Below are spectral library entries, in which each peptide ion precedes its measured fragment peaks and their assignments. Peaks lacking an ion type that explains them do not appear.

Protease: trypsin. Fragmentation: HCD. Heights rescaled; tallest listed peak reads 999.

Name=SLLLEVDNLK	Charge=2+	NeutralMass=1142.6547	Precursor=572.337
[129.102,236] y1-H2O
[130.087,93] y1-NH3
[147.113,155] y1
[173.129,999] a2
[183.114,57] b2-H2O
[199.180,281] int. LL-CO
[200.140,58] int. NL-CO
[201.124,724] b2
[227.176,154] int. LL
[228.135,94] int. NL
[229.119,77] int. EV
[243.133,68] int. LE
[260.199,75] y2
[314.208,242] b3
[343.161,67] int. DNL
[374.243,126] y3
[489.265,144] y4
[588.335,192] y5
[699.372,98] y6-H2O
[717.379,542] y6
[830.462,495] y7
[943.544,272] y8
Assignment confidence: 99%

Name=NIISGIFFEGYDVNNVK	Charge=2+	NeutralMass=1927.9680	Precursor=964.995
[200.140,999] a2
[201.123,123] int. IS
[228.135,789] b2
[258.144,79] int. ISG
[341.218,211] b3
[405.211,73] int. SGIF
[428.250,76] b4
[474.268,192] y4
[485.272,155] b5
[573.333,139] y5
[851.412,81] y7
[908.448,320] y8
[1037.489,187] y9
[1184.552,299] y10
[1444.704,78] y12
[1501.735,98] y13
[1502.734,149] y13 M+1
[1571.729,72] y14-NH3
[1588.758,205] y14
[1589.749,226] y14 M+1
Assignment confidence: 99%

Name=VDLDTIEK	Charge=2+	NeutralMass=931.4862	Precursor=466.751
[102.055,175] immonium E
[129.102,706] y1-H2O
[130.087,340] y1-NH3
[147.113,492] y1
[187.108,509] a2
[215.103,481] b2
[258.145,321] y2-H2O
[276.156,406] y2
[312.157,133] int. LDT-H2O
[330.168,160] int. LDT
[389.240,156] y3
[445.195,220] int. DLDT
[490.290,256] y4
[605.312,275] y5
[718.400,595] y6
[815.412,125] y7-H2O
[833.427,999] y7
Assignment confidence: 99%

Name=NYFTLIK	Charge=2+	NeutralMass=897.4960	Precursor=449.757
[120.081,999] immonium F
[129.102,480] y1-H2O
[130.086,264] y1-NH3
[136.076,426] immonium Y
[147.113,444] y1
[250.119,490] a2
[260.197,206] y2
[278.114,51] b2
[373.282,80] y3
[474.329,250] y4
[621.398,301] y5
Assignment confidence: 99%